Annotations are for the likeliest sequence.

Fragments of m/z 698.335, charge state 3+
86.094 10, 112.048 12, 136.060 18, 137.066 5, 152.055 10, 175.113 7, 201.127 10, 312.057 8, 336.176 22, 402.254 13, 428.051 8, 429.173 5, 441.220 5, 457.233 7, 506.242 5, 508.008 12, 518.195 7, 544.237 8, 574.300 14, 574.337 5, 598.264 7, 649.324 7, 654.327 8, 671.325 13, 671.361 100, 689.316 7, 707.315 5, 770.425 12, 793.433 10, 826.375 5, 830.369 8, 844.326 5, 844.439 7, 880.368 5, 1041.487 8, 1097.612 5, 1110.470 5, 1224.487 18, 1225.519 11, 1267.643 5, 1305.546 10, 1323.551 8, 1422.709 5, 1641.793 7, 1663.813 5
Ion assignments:
* 402.254 = y3
* 574.300 = y5
* 671.361 = y6
* 336.176 = y6++
* 770.425 = y7
* 1097.612 = y10
* 544.237 = b6
* 707.315 = b7
* 1224.487 = b11
* 1323.551 = b12
* 654.327 = y6-NH3
* 1305.546 = b12-H2O
* 457.233 = int(ELDV)
* 518.195 = int(C[Carbamidomethyl]ELD)
* 86.094 = imm L/I
Best match: GSAEAQYC[Carbamidomethyl]ELDVVPGDLNR
How sure: 90%
Elemental formula: C87H137N25O33S; Bond coverage: 8 of 18; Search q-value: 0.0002; Protein: D-alanyl-D-alanine carboxypeptidase DacB (dacB, P24228); Position in protein: 210-228; Stretches of unproven order: G1-Q6, C8-E9, L10-D11, G15-D16, L17-R19

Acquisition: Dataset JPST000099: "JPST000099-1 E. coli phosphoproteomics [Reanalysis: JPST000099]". Sampled organism(s): Escherichia coli. Conditions of this sample: extract: phosphopeptide enrichment. The digest was prepared with trypsin. MS used: TripleTOF 5600.